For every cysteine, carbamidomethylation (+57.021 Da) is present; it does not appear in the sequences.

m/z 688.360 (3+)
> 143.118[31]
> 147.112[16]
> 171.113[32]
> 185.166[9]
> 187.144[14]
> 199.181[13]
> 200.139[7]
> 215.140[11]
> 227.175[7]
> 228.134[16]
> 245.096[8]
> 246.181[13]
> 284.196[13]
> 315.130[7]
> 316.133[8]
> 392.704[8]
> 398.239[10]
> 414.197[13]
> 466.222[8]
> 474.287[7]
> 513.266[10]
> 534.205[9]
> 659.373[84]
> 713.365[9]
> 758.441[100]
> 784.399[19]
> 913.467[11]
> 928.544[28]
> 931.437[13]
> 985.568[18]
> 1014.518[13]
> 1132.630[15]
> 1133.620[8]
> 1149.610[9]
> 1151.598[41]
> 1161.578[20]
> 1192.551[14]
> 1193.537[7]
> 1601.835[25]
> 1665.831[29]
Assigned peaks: 147.11 y1 +K, 246.18 y2 +V, 474.29 y4 +EV, 659.37 y6 +GQ, 758.44 y7 +V, 928.54 y9 +GI, 985.57 y10 +G, 1132.63 y11 +F, 1665.83 y16, 171.11 b2 +AV, 284.20 b3 +L, 398.24 b4 +N, 713.37 b7 +PM(+15.99)A, 784.40 b8 +A, 931.44 b9 +M(+15.99), 1192.55 b12 +FGG, 1601.84 y16-CH4SO, 143.12 a2, 200.14 int(LN-CO), 228.13 int(LN), 245.10 int(PM(+15.99)), 315.13 int(GQE), 316.13 int(PM(+15.99)A), 414.20 int(VGQE), 534.21 int(PM(+15.99)AAM(+15.99))
ID: AVLNPM(+15.99)AAM(+15.99)FGGIVGQEVVK
Reliability: confident
Molecular formula: C91H151N23O27S2
Bond coverage: 14 of 19
Neutral mass: 2062.058 Da
Residues the ladder does not order: A1-V2, P5-A7, G15-Q16, E17-V18

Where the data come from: The biological source of the sample is Arabidopsis thaliana. Sample details: strain: Col-0; material: root; treatment: biotin 150 µM, 1 h; extract: streptavidin pull-down of biotinylated proteins. Enzymatic digestion was performed using trypsin. Spectrometer: Q Exactive HF. Multiply charged fragments may be listed at their singly charged m/z, since the data were charge-deconvoluted.